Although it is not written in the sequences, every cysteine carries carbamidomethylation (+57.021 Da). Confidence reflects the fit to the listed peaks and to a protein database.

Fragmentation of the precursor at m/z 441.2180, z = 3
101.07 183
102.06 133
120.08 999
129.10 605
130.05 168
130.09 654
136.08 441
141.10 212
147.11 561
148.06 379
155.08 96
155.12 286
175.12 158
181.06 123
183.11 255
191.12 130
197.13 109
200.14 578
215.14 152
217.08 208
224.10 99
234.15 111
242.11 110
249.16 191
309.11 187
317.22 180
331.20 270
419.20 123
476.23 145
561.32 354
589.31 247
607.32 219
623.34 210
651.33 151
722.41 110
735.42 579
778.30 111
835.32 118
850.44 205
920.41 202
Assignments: 120.08 immonium F, 130.09 y1-NH3, 129.10 y1-H2O, 735.42 y6, 200.14 a2, 147.11 y1, 850.44 y7, 317.22 y3, 476.23 int. FRDG, 102.06 immonium E, 419.20 int. DFR
Sequence: NIDEDFRDGLK [85%]; or another sequence or form [15%]
Modified residues: none | Elemental formula: C56H88N16O21 | Calculated mass: 1320.6310 Da | Error: +0.9 ppm | Matched intensity: 46% | Bond coverage: 4 of 10 | Species: Mus musculus | Neutral mass: 1320.632 Da | Cleavage: one end was not made by the enzyme

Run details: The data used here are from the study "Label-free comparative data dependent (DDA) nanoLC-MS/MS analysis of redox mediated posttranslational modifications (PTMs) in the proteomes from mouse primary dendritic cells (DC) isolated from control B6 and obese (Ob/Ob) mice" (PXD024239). Biological source: Mus musculus. The digest was prepared with trypsin. These spectra were measured on Q Exactive HF.